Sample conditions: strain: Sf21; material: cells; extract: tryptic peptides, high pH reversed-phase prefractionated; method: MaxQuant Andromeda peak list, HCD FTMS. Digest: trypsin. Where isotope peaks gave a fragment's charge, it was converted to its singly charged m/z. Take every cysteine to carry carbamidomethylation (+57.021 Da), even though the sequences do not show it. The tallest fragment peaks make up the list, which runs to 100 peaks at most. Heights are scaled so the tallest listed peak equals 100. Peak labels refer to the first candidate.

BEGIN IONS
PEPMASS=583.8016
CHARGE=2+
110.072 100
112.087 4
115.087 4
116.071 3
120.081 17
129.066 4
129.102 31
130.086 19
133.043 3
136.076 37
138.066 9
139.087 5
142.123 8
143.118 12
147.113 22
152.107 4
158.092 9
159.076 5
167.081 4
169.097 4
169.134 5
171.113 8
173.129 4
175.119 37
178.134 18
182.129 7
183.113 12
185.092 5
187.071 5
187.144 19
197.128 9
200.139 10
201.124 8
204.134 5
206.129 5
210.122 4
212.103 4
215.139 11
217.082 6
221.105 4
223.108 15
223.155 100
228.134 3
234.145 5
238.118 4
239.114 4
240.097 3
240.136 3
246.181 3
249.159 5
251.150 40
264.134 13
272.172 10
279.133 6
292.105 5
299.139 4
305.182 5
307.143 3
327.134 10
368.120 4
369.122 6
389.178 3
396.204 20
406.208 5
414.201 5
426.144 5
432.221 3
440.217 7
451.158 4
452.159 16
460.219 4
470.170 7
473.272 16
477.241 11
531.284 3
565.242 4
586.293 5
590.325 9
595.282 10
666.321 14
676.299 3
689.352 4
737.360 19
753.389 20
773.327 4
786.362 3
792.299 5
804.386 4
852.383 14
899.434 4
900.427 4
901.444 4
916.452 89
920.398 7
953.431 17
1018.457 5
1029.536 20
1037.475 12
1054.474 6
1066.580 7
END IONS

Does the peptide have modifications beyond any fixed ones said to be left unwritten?
No, none.

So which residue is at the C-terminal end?
The residue is arginine (R).

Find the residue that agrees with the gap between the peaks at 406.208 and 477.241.
The gap equals 71.033 and corresponds to alanine (A), which has a residue mass of 71.037.

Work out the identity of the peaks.
  175.12 y_1
  406.21 y_4
  477.24 y_5
  590.33 y_6
  753.39 y_7
  916.45 y_8
  1029.54 y_9
  251.15 b_2
  158.09 y_1-NH3
  389.18 y_4-NH3
  460.22 y_5-NH3
  899.43 y_8-NH3
  396.20 b_3-H2O
  223.16 a_2
  129.07 internal AG
  299.14 internal YY-CO
  327.13 internal YY
  440.22 internal IYY
  110.07 imm(H)
  112.09 imm(R-NH3)
  136.08 imm(Y)

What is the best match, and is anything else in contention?
HIYYIAGSSR
Posterior probability: 0.99

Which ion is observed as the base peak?
m/z 223.155 corresponds to a_2, i.e. the first 2 residues (HI), charge 1+, minus CO.

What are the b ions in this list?
b2.

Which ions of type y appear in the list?
y1, y4, y5, y6, y7, y8 and y9.

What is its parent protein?
Endoplasmin (LOC118262141, A0A9R0EES5, Spodoptera frugiperda), residues 535 to 544 (shared; other genes: 3).